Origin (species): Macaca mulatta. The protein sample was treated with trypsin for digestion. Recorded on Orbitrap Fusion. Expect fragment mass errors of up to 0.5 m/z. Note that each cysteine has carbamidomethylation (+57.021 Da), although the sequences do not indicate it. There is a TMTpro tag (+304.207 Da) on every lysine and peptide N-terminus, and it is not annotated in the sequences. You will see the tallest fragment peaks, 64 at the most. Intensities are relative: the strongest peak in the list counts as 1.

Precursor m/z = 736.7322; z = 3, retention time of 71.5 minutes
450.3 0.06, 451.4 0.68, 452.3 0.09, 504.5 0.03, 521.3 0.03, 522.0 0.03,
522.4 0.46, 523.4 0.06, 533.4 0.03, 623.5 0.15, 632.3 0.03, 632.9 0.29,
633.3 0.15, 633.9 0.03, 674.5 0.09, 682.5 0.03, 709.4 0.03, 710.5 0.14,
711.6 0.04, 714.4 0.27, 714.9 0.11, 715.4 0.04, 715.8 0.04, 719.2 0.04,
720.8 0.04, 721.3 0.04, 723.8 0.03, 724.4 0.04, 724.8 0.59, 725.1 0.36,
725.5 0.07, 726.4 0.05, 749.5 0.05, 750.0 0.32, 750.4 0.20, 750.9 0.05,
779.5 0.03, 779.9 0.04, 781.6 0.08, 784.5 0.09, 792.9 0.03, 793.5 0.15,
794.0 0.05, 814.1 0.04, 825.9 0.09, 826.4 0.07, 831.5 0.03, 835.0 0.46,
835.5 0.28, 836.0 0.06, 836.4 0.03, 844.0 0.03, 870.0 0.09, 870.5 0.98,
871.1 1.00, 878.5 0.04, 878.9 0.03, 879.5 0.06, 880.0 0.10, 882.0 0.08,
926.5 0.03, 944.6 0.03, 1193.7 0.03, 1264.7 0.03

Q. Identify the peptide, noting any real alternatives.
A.
- M(+15.99)VGDLTGAQAYASTAK (99%)

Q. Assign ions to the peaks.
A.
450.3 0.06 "?", 451.4 0.68 "y1", 452.3 0.09 "?", 504.5 0.03 "?", 521.3 0.03 "?", 522.0 0.03 "?",
522.4 0.46 "y2", 523.4 0.06 "?", 533.4 0.03 "?", 623.5 0.15 "y3", 632.3 0.03 "?", 632.9 0.29 "b10^2",
633.3 0.15 "?", 633.9 0.03 "?", 674.5 0.09 "?", 682.5 0.03 "?", 709.4 0.03 "?", 710.5 0.14 "y4",
711.6 0.04 "y4 M+1", 714.4 0.27 "b11^2", 714.9 0.11 "?", 715.4 0.04 "?", 715.8 0.04 "?", 719.2 0.04 "?",
720.8 0.04 "?", 721.3 0.04 "?", 723.8 0.03 "?", 724.4 0.04 "?", 724.8 0.59 "?", 725.1 0.36 "?",
725.5 0.07 "?", 726.4 0.05 "?", 749.5 0.05 "?", 750.0 0.32 "b12^2", 750.4 0.20 "?", 750.9 0.05 "?",
779.5 0.03 "?", 779.9 0.04 "?", 781.6 0.08 "y5", 784.5 0.09 "b13-H2O^2", 792.9 0.03 "?", 793.5 0.15 "b13^2",
794.0 0.05 "?", 814.1 0.04 "?", 825.9 0.09 "?", 826.4 0.07 "?", 831.5 0.03 "?", 835.0 0.46 "b14-H2O^2",
835.5 0.28 "?", 836.0 0.06 "?", 836.4 0.03 "?", 844.0 0.03 "b14^2", 870.0 0.09 "y15-H2O^2", 870.5 0.98 "?",
871.1 1.00 "?", 878.5 0.04 "?", 878.9 0.03 "?", 879.5 0.06 "?", 880.0 0.10 "?", 882.0 0.08 "?",
926.5 0.03 "?", 944.6 0.03 "y6", 1193.7 0.03 "b9", 1264.7 0.03 "b10"

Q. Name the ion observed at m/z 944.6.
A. m/z 944.6 is labelled y6, which refers to the last 6 residues (YASTAK), charge 1+.

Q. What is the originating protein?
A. Interferon-induced transmembrane protein 3 (EGK_08167, G7NIP1), residues 89 to 104; number of other genes with the same peptide: 1.